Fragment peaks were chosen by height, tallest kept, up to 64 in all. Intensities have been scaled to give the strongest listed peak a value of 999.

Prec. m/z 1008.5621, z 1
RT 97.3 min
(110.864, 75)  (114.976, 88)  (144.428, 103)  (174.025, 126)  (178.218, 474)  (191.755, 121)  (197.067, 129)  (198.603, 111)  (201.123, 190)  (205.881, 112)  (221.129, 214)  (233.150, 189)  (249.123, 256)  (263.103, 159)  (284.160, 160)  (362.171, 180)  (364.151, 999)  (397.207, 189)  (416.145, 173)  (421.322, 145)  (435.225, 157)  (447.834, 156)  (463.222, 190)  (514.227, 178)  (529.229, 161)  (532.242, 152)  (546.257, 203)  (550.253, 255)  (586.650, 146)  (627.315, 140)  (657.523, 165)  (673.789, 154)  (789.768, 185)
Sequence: TFDVSLLTI (65%) / TFDVSILTI (30%)
Peak assignments (first sequence):
364.151: b3
249.123: b2
550.253: b5
221.129: a2
463.222: b4
233.150: y2
362.171: int. FDV
435.225: a4
532.242: b5-H2O

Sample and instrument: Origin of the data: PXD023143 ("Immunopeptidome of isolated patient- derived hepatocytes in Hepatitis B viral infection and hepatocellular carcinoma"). The sample was sourced from Homo sapiens. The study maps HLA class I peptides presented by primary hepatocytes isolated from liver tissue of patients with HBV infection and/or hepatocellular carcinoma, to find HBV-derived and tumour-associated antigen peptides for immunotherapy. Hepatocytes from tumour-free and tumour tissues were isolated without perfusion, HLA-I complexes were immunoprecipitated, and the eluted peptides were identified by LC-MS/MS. Conditions of this sample: extract: HLA-I bound peptides (immunoprecipitation). These are peptides measured without any protease digest. Mass spectrometer Orbitrap Fusion Lumos, fragmentation HCD.